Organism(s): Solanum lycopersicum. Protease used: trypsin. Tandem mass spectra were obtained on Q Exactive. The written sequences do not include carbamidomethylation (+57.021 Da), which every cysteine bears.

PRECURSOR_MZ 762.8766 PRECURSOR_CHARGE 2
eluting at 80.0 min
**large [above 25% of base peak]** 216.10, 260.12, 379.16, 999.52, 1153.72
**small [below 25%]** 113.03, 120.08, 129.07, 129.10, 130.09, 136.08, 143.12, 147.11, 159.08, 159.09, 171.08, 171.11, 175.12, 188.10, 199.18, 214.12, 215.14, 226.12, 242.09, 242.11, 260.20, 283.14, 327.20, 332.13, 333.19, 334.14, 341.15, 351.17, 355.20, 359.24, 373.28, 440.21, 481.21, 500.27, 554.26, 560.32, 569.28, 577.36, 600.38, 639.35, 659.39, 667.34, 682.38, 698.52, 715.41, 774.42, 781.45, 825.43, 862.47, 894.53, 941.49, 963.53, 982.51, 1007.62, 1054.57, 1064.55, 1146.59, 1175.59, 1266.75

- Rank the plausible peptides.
  TNYFPQDVNLWK
Reliability: almost certain, 99%

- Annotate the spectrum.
  120.08 -> Imm-F, 129.10 -> y1-H2O+, 130.09 -> y1-NH3+, 136.08 -> Imm-Y, 147.11 -> y1+, 159.09 -> Imm-W, 188.10 -> a2+, 214.12 -> internal VN, 216.10 -> b2+, 327.20 -> internal VNL, 333.19 -> y2+, 341.15 -> internal PQD, 351.17 -> a3+, 379.16 -> b3+, 440.21 -> internal PQDV, 500.27 -> y8++, 554.26 -> internal PQDVN, 560.32 -> y4+, 659.39 -> y5+, 667.34 -> internal PQDVNL, 774.42 -> y6+, 982.51 -> y8-NH3+, 999.52 -> y8+, 1146.59 -> y9+
Apparently also in the isolation window: TGTIPDKDILVLIK (2+, m/z 763.46): 159.08 -> b2+, 260.12 -> b3+, 260.20 -> y2+, 373.28 -> y3+, 698.52 -> y6+, 941.49 -> b9+, 1054.57 -> b10+, 1153.72 -> y10+